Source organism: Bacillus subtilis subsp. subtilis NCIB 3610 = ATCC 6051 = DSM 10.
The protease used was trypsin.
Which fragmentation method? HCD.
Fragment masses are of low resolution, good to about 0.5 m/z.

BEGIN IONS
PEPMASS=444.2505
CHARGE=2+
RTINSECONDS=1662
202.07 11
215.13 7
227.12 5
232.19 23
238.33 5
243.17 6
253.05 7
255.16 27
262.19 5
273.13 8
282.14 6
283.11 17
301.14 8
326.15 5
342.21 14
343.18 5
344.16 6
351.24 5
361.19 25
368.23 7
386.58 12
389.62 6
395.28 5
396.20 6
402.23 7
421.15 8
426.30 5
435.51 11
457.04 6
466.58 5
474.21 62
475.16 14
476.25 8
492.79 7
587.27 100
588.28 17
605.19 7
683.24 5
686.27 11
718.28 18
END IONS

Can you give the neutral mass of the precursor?
886.486 Da, which is the difference m/z − 1.00728 multiplied by 2.

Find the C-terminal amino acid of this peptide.
R, arginine.

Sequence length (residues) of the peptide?
Length: 9 residues.

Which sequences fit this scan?
1. GGSVLLEGR (prob. 99%)

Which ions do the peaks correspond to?
232.19	y2
361.19	y3
474.21	y4
587.27	y5
686.27	y6
202.07	b3
301.14	b4
215.13	y2-NH3
344.16	y3-NH3
283.11	b4-H2O
396.20	b5-H2O
273.13	a4
435.51	precursor-H2O^2
475.16	y4+i
588.28	y5+i

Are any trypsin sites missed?
None present.

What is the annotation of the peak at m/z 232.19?
The peak at m/z 232.19 comes from y2, that is, the last 2 residues (GR), charge 1+.